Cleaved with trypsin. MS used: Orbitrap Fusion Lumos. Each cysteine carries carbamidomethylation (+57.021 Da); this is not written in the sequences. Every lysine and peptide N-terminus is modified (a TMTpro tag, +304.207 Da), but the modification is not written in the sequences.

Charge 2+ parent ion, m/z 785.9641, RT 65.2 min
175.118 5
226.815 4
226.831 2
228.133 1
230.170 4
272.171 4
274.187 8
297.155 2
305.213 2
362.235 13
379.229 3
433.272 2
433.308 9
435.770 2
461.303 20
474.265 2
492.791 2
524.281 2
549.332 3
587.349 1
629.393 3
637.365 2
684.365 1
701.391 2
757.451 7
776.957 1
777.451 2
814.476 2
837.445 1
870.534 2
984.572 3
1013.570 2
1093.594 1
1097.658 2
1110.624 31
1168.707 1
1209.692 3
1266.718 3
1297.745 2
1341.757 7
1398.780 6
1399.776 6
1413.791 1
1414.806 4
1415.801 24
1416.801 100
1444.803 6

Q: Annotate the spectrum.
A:
175.118  y1
274.187  y2
297.155  internal-PAQ
305.213  cleaved tag
362.235  b1
433.308  a2
461.303  b2
474.265  y4
524.281  internal-PAQIN
587.349  y5
629.393  b4
637.365  internal-PAQINI
684.365  y6-NH3
701.391  y6
757.451  b5
776.957  prec-H2O++
777.451  prec-NH3++
814.476  y7
870.534  b6
984.572  b7
1013.570  y9
1093.594  y10-NH3
1097.658  b8
1110.624  y10
1168.707  b9
1209.692  y11
1297.745  b10

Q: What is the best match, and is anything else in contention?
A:
  GVPAQINIAEVR (99%)

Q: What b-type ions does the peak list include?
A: b1, b2, b4, b5, b6, b7, b8, b9 and b10.

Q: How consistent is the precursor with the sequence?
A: m/z (calc) = 785.9654; error = -1.7 ppm.

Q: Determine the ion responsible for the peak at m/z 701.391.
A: Ion: y6. m/z: 701.391. Corresponds to the last 6 residues (NIAEVR), charge 1+.